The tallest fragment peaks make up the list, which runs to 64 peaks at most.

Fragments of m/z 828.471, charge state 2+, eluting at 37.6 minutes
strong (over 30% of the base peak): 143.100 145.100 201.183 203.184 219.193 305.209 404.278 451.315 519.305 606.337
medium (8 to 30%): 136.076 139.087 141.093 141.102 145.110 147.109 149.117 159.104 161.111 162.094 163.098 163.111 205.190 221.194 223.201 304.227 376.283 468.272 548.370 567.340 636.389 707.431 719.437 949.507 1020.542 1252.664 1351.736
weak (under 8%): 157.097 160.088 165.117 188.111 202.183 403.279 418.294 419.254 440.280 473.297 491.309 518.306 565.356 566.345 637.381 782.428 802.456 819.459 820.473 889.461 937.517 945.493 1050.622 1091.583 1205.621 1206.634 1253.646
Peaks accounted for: 451.32 y1 +K[iTRAQ8plex]; 548.37 y2 +P; 468.27 b1 +[iTRAQ8plex]-Y; 567.34 b2 +V; 782.43 b4 +SQ; 945.49 b5 +Y; 440.28 a1; 819.46 p-18^2+; 136.08 imm Y; 305.21 cleaved tag
Sequences that fit:
#1 [iTRAQ8plex]-YVSQYYPK[iTRAQ8plex] | strong
Modifications: an iTRAQ 8-plex tag on the N-terminus and an iTRAQ 8-plex tag on K8; Molecular formula: C65[13C]14H118N16[15N]2O20; Calculated monoisotopic mass: 1654.9180 Da; Bond coverage: 6 of 7; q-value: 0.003; Protein's organism: Homo sapiens; Precursor neutral mass: 1654.927 Da; Residues whose order the peaks leave open: S3-Q4

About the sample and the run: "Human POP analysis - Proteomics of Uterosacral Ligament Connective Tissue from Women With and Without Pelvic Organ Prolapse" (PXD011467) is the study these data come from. Organism: Homo sapiens. Experimental condition: material: uterosacral ligament connective tissue. Digestion enzyme: trypsin. Instrument: Q Exactive.